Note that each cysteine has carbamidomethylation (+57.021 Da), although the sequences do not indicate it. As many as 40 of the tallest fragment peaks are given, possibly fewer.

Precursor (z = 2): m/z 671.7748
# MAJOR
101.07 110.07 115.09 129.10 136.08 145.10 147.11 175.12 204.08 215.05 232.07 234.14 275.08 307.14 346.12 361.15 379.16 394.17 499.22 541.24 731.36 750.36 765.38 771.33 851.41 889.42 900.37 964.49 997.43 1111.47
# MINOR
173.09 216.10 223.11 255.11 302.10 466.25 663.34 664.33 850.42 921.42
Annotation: 147.11 -> y1; 307.14 -> y2; 394.17 -> y3; 541.24 -> y4; 771.33 -> y6; 900.37 -> y7; 997.43 -> y8; 499.22 -> y8++; 1111.47 -> y9; 232.07 -> b2; 346.12 -> b3; 129.10 -> y1-H2O; 204.08 -> a2; 275.08 -> int(CN)
Peptide matches:
1) ACNPETEFSCK (firm)
Share of listed intensity explained: 51%
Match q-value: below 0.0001
Taxon: Nasonia vitripennis
Observed mass: 1341.535 Da
Order taken from the database: A1-C2, T6-E7
Likely interfering peptide: YSQLTSSNLDSK, 2+, precursor 671.83. Ions: 234.14 -> y2; 379.16 -> b3; 750.36 -> y7; 851.41 -> y8; 964.49 -> y9

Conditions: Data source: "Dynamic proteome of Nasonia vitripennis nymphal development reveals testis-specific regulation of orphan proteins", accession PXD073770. Source organism: Nasonia vitripennis. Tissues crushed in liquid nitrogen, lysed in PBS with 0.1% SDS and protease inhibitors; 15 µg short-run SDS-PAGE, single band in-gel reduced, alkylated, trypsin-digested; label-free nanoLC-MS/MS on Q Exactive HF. The peptides result from digestion with trypsin. Data acquired on Q Exactive HF.